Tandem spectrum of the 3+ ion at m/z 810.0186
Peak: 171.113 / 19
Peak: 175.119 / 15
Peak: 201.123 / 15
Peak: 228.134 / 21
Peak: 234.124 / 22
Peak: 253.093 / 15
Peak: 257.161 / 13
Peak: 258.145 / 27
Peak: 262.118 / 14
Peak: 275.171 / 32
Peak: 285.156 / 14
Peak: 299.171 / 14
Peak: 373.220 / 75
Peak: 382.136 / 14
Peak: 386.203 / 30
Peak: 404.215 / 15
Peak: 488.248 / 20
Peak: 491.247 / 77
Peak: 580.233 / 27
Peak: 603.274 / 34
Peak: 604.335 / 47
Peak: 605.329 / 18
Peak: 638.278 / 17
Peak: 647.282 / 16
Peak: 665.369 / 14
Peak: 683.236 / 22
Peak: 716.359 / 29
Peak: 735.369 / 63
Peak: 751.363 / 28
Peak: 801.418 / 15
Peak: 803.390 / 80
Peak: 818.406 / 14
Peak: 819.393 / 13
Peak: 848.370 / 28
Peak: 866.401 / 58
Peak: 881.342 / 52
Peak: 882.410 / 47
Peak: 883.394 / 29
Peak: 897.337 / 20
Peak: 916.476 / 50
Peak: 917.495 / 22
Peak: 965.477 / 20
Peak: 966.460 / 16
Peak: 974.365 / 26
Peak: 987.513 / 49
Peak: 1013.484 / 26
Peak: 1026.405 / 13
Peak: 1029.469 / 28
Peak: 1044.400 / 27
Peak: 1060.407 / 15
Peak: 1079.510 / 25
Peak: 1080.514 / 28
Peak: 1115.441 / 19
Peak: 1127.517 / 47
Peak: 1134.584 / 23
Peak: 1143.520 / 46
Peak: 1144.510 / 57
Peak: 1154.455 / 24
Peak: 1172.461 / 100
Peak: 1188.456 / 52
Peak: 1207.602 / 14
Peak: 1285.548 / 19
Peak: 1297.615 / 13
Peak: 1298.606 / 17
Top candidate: TPHDEWDYAGINFM(ox)MLSEQK - 0.65; or TPHDEWDYAGINFMM(ox)LSEQK - 0.25
What each peak is for the leading candidate:
ion	m/z
a2+	171.113
y2-H2O+	257.161
y2-NH3+	258.145
y2+	275.171
internal GIN	285.156
internal HDE	382.136
y3-H2O+	386.203
y3+	404.215
y4+	491.247
b5+	580.233
y5+	604.335
y6+	735.369
y7-CH4SO+	818.406
b7+	881.342
y7+	882.410
y8-CH4SO+	965.477
b8-H2O+	1026.405
y8+	1029.469
b8+	1044.400
b9+	1115.441
y9+	1143.520
b10-H2O+	1154.455
b10+	1172.461
b11+	1285.548

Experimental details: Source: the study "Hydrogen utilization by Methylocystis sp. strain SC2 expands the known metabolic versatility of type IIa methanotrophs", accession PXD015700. The sample was obtained from Methylocystis hydrogenophila. Conditions of this sample: strain: SC2; material: cells. The proteins were cleaved with trypsin. Run on Q Exactive.